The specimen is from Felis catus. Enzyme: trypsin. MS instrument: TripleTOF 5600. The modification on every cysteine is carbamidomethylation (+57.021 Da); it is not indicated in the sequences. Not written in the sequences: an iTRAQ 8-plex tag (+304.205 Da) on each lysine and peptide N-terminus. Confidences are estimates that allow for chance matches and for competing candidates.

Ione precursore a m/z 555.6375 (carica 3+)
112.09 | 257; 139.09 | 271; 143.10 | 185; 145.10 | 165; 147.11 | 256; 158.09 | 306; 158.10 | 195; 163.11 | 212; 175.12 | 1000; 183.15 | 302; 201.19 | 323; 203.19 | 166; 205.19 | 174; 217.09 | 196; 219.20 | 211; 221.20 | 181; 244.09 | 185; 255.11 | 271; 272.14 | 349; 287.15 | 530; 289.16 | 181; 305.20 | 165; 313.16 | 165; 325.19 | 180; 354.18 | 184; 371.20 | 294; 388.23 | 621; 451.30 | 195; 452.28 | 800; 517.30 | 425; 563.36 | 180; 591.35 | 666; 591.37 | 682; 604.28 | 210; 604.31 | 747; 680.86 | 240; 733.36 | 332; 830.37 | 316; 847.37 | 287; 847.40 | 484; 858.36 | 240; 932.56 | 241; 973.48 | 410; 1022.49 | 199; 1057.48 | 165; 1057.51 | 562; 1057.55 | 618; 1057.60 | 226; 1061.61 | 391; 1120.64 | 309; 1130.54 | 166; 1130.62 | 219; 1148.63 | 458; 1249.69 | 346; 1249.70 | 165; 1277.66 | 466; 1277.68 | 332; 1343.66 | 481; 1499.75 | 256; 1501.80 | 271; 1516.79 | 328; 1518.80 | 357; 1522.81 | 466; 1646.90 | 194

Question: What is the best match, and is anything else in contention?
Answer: FRPLNESEVNR [very high]

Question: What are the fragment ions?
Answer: 175.12 (y1+), 289.16 (y2+), 388.23 (y3+), 604.31 (y5+), 733.36 (y6+), 847.40 (y7+), 1057.55 (y9+), 452.28 (b1+), 932.56 (b5+), 1061.61 (b6+), 1148.63 (b7+), 1277.68 (b8+), 272.14 (y2-NH3+), 371.20 (y3-NH3+), 830.37 (y7-NH3+), 591.35 (b2-NH3+), 1130.62 (b7-H2O+), 1120.64 (a7+), 1249.69 (a8+), 112.09 (R-NH3 immonium)